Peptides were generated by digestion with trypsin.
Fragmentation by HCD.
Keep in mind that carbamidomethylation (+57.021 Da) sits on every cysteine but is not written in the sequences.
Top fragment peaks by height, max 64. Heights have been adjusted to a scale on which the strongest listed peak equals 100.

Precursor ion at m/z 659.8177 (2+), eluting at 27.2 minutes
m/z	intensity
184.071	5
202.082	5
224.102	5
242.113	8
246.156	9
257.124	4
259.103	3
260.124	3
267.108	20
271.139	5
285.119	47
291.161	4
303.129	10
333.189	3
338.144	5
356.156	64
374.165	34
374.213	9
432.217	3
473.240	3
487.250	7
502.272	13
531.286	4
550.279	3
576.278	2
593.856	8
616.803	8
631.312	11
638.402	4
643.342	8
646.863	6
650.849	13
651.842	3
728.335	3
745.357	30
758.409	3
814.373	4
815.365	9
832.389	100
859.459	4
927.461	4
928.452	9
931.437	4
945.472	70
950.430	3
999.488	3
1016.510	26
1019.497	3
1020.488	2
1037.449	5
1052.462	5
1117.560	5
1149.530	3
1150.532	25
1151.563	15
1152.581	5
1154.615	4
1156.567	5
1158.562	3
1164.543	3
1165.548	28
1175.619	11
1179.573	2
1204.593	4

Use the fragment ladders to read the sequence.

In neutral form, the 2+ precursor at m/z 659.8177 has a mass of 1317.621 Da.

We read the y series from the C-terminus, starting from water plus a proton (19.018):
y2 246.156: +227.138 = a gap that fits A + R, or L/I + N, or Q + V (order open)
y3 374.213: +128.057 = Q
y4 502.272: +128.059 = Q
y5 631.312: +129.040 = E
y6 745.357: +114.045 = N
y7 832.389: +87.032 = S
y8 945.472: +113.083 = L/I
y9 1016.510: +71.038 = A
y10 1117.560: +101.050 = T
y11 1204.593: +87.033 = S
Gap from the last y ion to MH+: 114.04 = perhaps N, or G + G

With a proton (1.007) as the starting point, the b ladder from the N-terminus reads:
b2 202.082: +201.075 = a gap that fits N + S (order open)
b3 303.129: +101.047 = T
b4 374.165: +71.036 = A
b5 487.250: +113.085 = L/I

Reading, N- to C-terminus: [114.04]STALSNEQQ[227.138] (unresolved stretches are given as masses). L = Leu or Ile.

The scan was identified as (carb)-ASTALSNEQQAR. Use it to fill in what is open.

114.04: (carb)-A, 114.043 by calculation
227.138: AR, 227.138 by calculation
Its calculated mass is 1317.627 Da, and the precursor gives 1317.621.

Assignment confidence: 99%
Annotated peaks:
184.071 → b2-H2O+
202.082 → b2+
242.113 → internal STA-H2O
246.156 → y2+
257.124 → internal QQ
260.124 → internal STA
285.119 → b3-H2O+
303.129 → b3+
356.156 → b4-H2O+
374.165 → b4+
374.213 → y3+
473.240 → y8++
487.250 → b5+
502.272 → y4+
550.279 → y10-H2O++
631.312 → y5+
728.335 → y6-NH3+
745.357 → y6+
814.373 → y7-H2O+
815.365 → y7-NH3+
832.389 → y7+
927.461 → y8-H2O+
928.452 → y8-NH3+
945.472 → y8+
999.488 → y9-NH3+
1016.510 → y9+
1117.560 → y10+
1204.593 → y11+